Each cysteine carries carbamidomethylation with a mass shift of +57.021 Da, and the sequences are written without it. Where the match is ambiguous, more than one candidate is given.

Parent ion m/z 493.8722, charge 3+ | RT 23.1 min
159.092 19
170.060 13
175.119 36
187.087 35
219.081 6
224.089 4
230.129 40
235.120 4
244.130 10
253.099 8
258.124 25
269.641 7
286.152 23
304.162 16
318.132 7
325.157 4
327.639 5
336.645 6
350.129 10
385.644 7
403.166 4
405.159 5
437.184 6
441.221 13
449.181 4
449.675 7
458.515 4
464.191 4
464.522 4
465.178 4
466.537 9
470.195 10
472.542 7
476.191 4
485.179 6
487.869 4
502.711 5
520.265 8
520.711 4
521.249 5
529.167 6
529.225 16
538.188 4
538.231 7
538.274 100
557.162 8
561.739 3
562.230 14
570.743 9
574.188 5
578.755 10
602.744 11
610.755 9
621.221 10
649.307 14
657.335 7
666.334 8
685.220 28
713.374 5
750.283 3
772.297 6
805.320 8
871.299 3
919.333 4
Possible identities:
#1 AWM(+15.99)AAQDQPHER plus an aluminium ion in place of three protons (+23.958 Da), site not determined: high
Source protein: Photosystem II D2 protein (psbD, P06007); Measured neutral mass: 1478.595 Da
Annotated peaks:
mz,ion
159.092,Imm-W
175.119,y1+
219.081,internal M(+15.99)A
230.129,a2+
235.120,internal PH
258.124,b2+
269.641,y4++
286.152,y2-H2O+
304.162,y2+
325.157,y5-NH3++
403.166,y6++
405.159,b3+
441.221,y3+
470.195,y11+++
472.542,parent-CH4SO+++
487.869,parent-H2O+++
502.711,y8++
520.265,y4-H2O+
521.249,y4-NH3+
529.225,b5-H2O+
538.231,y9++
538.274,y4+
602.744,y10-H2O++
649.307,y5-NH3+
666.334,y5+
750.283,b7-CH4SO+
805.320,y6+

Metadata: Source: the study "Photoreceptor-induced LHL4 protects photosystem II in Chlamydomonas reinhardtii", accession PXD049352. Organism of origin: Chlamydomonas reinhardtii. The peptides come from proteins digested with trypsin. Source instrument: Orbitrap Exploris 480.